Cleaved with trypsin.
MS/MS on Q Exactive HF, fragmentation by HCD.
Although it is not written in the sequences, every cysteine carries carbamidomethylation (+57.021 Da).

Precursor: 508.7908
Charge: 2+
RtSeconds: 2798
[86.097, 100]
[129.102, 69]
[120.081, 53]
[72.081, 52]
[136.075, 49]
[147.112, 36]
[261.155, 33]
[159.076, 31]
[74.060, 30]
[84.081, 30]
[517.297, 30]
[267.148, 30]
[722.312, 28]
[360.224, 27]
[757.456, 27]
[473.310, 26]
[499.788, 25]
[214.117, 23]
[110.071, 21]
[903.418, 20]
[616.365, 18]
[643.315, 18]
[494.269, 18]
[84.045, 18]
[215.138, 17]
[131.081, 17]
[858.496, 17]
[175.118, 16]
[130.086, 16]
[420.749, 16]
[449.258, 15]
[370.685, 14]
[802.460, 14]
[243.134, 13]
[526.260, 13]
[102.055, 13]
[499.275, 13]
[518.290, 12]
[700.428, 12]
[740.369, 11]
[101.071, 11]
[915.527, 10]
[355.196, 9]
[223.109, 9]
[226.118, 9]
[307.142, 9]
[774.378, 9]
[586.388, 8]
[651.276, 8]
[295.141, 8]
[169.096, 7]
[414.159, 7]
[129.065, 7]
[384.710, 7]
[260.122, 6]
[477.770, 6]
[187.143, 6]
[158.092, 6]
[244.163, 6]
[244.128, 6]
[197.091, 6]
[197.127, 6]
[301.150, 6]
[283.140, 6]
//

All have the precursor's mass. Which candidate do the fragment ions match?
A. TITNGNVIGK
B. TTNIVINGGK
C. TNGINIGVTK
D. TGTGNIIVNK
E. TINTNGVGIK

Candidate D, TGTGNIIVNK. Series b and y, matched ions: 3 for A, 4 for B, 2 for C, 11 for D and 4 for E.

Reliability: firm, 99%
Interpreted peaks:
immonium V	72.081
a1	74.060
immonium K-NH3	84.081
immonium L/I	86.097
y1-H2O	129.102
y1-NH3	130.086
a2	131.081
y1	147.112
b2	159.076
int(VN)	214.117
y2-NH3	244.128
b3	260.122
y2	261.155
y3	360.224
b5-NH3	414.159
y8-H2O²⁺	420.749
y9-H2O²⁺	449.258
y4	473.310
p-H2O²⁺	499.788
b6-H2O	526.260
y5	586.388
y6	700.428
y7	757.456
y8	858.496
y9	915.527